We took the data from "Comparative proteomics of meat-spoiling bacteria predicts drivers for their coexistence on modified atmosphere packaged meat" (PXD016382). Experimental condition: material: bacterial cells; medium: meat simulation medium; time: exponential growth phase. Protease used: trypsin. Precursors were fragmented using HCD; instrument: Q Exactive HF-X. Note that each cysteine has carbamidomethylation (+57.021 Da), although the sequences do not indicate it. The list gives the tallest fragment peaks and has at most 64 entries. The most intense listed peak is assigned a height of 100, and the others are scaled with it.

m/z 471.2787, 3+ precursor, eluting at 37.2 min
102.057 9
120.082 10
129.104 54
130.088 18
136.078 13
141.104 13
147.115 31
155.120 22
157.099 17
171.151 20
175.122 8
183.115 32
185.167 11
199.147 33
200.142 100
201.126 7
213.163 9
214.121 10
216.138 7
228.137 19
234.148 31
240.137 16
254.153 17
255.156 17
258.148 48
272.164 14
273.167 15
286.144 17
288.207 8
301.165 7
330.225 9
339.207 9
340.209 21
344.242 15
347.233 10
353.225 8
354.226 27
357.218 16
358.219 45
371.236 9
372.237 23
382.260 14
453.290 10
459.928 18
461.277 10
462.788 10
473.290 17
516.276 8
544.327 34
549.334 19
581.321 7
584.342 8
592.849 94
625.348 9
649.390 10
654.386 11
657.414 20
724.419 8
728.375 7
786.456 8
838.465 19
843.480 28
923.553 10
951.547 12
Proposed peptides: {"NLSGRPINVNLSK": "99%"}
Calculated monoisotopic mass: 1410.7943 Da
Explained intensity: 43%
Cleavages seen: 8 of 12
Protein match: Cell surface protein (CKN69_00670, A0A2R7ZYY7)
Position in protein: 107-119
Measured neutral mass: 1410.814 Da
Order not shown by the fragments: G4-P6, I7-V9
Fragment assignments:
- a2, 200.142
- y11²⁺, 592.849
- y1-H2O, 129.104
- int. LSG, 258.148
- y2, 234.148
- y1, 147.115
- y10²⁺, 549.334
- b2, 228.137
- y1-NH3, 130.088
- int. LSG-H2O, 240.137
- y5-NH3²⁺, 272.164
- b9, 951.547
- y12²⁺, 649.390
- y4, 461.277
- y3, 347.233
- a9, 923.553
- b6, 625.348
- int. SGR, 301.165
- y2-H2O, 216.138
Further peaks fit a co-eluting peptide: VGELAANIR, charge 2, m/z 471.78; its peaks: b2 157.099, y1 175.122, b3 286.144, y2 288.207, y4 473.290, y5 544.327, y6 657.414, y7 786.456, y8 843.480